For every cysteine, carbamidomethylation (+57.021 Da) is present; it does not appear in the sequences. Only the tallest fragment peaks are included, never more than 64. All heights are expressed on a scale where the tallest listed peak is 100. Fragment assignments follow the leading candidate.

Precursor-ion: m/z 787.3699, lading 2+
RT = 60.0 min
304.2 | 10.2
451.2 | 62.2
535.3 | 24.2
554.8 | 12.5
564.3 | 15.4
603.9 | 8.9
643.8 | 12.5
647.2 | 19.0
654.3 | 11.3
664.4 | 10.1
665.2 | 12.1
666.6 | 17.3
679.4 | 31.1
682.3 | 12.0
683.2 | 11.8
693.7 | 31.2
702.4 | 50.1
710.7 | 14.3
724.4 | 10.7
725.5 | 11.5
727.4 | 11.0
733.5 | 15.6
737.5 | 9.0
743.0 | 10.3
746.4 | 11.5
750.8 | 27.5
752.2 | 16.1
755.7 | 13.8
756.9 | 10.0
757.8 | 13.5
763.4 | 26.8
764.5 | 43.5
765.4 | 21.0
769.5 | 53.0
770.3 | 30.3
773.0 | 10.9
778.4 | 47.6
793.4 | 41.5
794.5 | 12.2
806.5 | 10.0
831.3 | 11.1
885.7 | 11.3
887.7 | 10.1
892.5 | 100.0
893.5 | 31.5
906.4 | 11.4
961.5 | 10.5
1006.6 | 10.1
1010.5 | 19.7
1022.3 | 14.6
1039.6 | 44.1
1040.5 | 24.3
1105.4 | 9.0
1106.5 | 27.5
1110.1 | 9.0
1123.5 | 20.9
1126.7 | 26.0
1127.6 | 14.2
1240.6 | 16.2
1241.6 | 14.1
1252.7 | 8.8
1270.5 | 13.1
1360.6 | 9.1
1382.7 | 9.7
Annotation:
  304.2 y2
  451.2 y3
  535.3 b5
  564.3 y4
  664.4 b6-H2O
  679.4 y5
  682.3 b6
  702.4 y11++
  763.4 b7-H2O
  778.4 parent-H2O++
  793.4 y6
  794.5 y6 iso1
  892.5 y7
  893.5 y7 iso1
  1010.5 b9
  1039.6 y8
  1040.5 y8 iso1
  1106.5 b10-NH3
  1123.5 b10
  1126.7 y9
  1127.6 y9 iso1
  1240.6 y10
  1241.6 y10 iso1
  1252.7 b11-H2O
  1270.5 b11
  1382.7 b12-NH3
Possible identities:
  GIM[+31.9898]NSFVNDIFER: strong, 90%
Modifications: dioxidation on M3
Error: +0.6 ppm
Cleavages seen: 10 of 12
Residues the ladder does not order: G1-I2, E12-R13

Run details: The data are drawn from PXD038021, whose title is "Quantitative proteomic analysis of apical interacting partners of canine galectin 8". The sample comes from Canis lupus familiaris. Sample conditions: treatment: GST-galectin 8 pull-down; extract: apical biotinylation and two-step affinity purification. Protease: trypsin. Instrument: LTQ Orbitrap Elite (fragmentation by CID). Fragment tolerance: 0.5 m/z.